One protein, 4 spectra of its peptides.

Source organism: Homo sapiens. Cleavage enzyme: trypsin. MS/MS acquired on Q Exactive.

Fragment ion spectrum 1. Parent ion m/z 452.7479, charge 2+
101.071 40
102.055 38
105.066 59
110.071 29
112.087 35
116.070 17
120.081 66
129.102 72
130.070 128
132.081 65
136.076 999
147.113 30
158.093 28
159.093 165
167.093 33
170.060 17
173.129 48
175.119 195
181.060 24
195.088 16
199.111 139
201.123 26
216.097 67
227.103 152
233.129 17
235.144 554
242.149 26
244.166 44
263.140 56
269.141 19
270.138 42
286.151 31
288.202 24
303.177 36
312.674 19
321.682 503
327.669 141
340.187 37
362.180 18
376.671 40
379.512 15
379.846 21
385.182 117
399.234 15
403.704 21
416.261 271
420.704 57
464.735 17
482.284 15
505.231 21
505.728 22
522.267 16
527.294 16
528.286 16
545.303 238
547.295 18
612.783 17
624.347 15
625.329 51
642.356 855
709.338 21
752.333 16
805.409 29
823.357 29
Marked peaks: 175.119 (y1), 303.177 (y2), 416.261 (y3), 545.303 (y4), 642.356 (y5), 321.682 (y5^2+), 263.140 (b2), 158.093 (y1-NH3), 286.151 (y2-NH3), 399.234 (y3-NH3), 527.294 (y4-H2O), 624.347 (y5-H2O), 625.329 (y5-NH3), 312.674 (y5-H2O^2+), 235.144 (a2), 227.103 (int PE), 242.149 (int LQ), 340.187 (int PEL), 101.071 (imm. Q), 102.055 (imm. E), 112.087 (imm. R-NH3), 136.076 (imm. Y)
Sequence: VYPELQR (confident, 99%)

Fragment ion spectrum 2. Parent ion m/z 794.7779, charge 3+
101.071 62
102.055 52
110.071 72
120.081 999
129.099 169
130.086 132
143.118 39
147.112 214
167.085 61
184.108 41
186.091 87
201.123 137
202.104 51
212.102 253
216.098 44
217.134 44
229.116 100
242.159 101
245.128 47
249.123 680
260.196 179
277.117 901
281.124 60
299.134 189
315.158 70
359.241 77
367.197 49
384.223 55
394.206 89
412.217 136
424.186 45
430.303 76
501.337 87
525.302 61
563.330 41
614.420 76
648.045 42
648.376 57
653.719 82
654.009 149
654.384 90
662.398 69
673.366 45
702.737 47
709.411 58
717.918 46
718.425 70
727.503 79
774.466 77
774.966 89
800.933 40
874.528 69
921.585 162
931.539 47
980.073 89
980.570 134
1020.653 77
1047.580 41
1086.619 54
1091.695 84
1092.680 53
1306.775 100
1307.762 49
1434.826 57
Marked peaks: 147.112 (y1), 260.196 (y2), 430.303 (y4), 501.337 (y5), 614.420 (y6), 727.503 (y7), 921.585 (y9), 1020.653 (y10), 1091.695 (y11), 1306.775 (y13), 1434.826 (y14), 717.918 (y14^2+), 774.466 (y15^2+), 874.528 (y17^2+), 931.539 (y18^2+), 980.073 (y19^2+), 653.719 (y19^3+), 702.737 (y20^3+), 277.117 (b2), 424.186 (b3), 130.086 (y1-NH3), 709.411 (y14-NH3^2+), 249.123 (a2), 184.108 (int PN-CO), 201.123 (int SL), 212.102 (int PN), 216.098 (int QS), 217.134 (int FP-CO), 245.128 (int FP), 281.124 (int PNS-H2O), 299.134 (int PNS), 412.217 (int PNSL), 525.302 (int PNSLI), 101.071 (imm. Q), 102.055 (imm. E), 110.071 (imm. H), 120.081 (imm. F), 718.425 (y14^2+ 13C), 774.966 (y15^2+ 13C), 980.570 (y19^2+ 13C)
Sequence: FEFPNSLIQSQAVGHLIAAVLK (confident, 99%)

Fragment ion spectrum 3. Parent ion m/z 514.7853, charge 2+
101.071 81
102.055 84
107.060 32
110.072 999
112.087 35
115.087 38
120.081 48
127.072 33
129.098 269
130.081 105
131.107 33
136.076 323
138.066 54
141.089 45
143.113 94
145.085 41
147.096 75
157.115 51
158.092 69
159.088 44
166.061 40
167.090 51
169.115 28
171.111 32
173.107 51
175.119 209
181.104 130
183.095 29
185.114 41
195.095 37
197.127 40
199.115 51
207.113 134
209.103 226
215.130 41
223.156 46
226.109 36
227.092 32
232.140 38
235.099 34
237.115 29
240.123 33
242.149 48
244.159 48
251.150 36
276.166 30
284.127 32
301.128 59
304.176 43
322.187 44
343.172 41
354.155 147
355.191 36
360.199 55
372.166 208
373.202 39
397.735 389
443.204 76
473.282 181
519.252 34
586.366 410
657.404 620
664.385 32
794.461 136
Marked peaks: 175.119 (y1), 232.140 (y2), 360.199 (y3), 473.282 (y4), 586.366 (y5), 657.404 (y6), 794.461 (y7), 397.735 (y7^2+), 372.166 (b3), 443.204 (b4), 158.092 (y1-NH3), 343.172 (y3-NH3), 354.155 (b3-H2O), 207.113 (a2), 209.103 (int HA), 242.149 (int LQ), 301.128 (int YH), 322.187 (int HAI), 101.071 (imm. Q), 110.072 (imm. H), 112.087 (imm. R-NH3), 136.076 (imm. Y)
Sequence: AYHAILQGR (confident, 99%)

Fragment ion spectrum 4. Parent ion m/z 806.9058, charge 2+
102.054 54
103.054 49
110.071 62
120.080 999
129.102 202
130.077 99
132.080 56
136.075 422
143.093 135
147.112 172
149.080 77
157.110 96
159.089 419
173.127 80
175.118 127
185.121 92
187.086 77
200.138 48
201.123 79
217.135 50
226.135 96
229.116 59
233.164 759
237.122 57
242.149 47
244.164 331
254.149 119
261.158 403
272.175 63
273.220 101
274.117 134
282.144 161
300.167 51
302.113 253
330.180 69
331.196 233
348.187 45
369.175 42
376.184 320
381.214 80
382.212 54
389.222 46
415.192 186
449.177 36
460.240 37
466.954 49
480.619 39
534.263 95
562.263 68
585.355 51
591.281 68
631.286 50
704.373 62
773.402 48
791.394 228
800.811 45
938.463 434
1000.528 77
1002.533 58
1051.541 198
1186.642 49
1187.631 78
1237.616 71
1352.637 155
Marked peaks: 147.112 (y1), 244.164 (y2), 331.196 (y3), 460.240 (y4), 591.281 (y5), 704.373 (y6), 791.394 (y7), 938.463 (y8), 1051.541 (y9), 1237.616 (y10), 1352.637 (y11), 261.158 (b2), 376.184 (b3), 562.263 (b4), 129.102 (y1-H2O), 233.164 (a2), 348.187 (a3), 173.127 (int SI-CO), 201.123 (int SI), 229.116 (int ID), 272.175 (int WL-CO), 274.117 (int DW-CO), 300.167 (int WL), 302.113 (int DW), 415.192 (int IDW), 102.054 (imm. E), 120.080 (imm. F), 159.089 (imm. W)
Sequence: FIDWLFSIMESPK (confident, 99%)

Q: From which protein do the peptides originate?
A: Focadhesin (FOCAD, Q5VW36).